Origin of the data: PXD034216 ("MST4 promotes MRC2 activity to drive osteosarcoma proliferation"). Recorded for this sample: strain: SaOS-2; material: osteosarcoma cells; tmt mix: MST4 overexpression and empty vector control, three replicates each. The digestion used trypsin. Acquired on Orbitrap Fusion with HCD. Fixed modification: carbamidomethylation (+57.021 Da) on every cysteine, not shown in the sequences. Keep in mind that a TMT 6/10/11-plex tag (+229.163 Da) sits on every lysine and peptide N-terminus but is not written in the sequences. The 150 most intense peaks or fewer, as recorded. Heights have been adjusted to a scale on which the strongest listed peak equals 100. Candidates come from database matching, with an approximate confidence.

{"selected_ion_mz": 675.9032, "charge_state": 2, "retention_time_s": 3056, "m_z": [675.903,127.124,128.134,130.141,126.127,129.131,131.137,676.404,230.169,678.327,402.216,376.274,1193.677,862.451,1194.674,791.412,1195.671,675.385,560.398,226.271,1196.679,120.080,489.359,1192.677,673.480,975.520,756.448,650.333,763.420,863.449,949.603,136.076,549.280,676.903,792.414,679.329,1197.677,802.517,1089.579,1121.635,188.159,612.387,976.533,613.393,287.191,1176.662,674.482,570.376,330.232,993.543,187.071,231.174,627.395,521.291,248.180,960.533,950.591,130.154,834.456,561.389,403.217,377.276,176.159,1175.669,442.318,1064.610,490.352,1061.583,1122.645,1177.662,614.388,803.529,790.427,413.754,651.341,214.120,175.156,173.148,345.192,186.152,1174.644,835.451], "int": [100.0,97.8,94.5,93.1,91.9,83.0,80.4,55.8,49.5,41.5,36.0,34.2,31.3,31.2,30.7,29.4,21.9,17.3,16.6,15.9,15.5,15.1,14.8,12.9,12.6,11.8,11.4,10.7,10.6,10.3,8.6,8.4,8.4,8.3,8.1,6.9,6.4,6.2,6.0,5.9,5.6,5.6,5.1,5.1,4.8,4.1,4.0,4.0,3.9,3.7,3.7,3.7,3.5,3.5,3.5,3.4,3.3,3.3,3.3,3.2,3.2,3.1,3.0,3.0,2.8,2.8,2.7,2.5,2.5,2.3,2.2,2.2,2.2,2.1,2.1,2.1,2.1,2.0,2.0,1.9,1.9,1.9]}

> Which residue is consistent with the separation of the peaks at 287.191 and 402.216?
The match is aspartate (D): gap 115.025, residue mass 115.027.

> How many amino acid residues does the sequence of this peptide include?
Residue count: 8.

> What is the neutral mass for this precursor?
1349.792 Da, obtained as 2 × (m/z − 1.00728).

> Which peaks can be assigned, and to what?
F immonium = 120.080; reporter = 126.127; reporter = 127.124; reporter = 128.134; reporter = 129.131; reporter = 130.141; reporter = 131.137; intact tag = 230.169; intact tag iso1 = 231.174; b1 = 287.191; y1 = 376.274; y1 iso1 = 377.276; b2 = 402.216; b2 iso1 = 403.217; y2 = 489.359; a3 = 521.291; b3 = 549.280; y3 = 560.398; a4 = 650.333; a4 iso1 = 651.341; y4 = 673.480; y4 iso1 = 674.482; precursor++ = 675.903; precursor++ iso1 = 676.404; precursor++ iso2 = 676.903; b4 = 678.327; b4 iso1 = 679.329; a5 = 763.420; b5 = 791.412; b5 iso1 = 792.414; y5 = 802.517; a6 = 834.456; b6 = 862.451; b6 iso1 = 863.449; y6 = 949.603; b7 = 975.520; y7 = 1064.610

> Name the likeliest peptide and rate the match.
GDFELALK
How sure: confident
Runners-up: nothing close

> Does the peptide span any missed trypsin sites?
Zero.

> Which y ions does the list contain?
y1, y2, y3, y4, y5, y6 and y7.

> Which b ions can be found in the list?
b1, b2, b3, b4, b5, b6 and b7.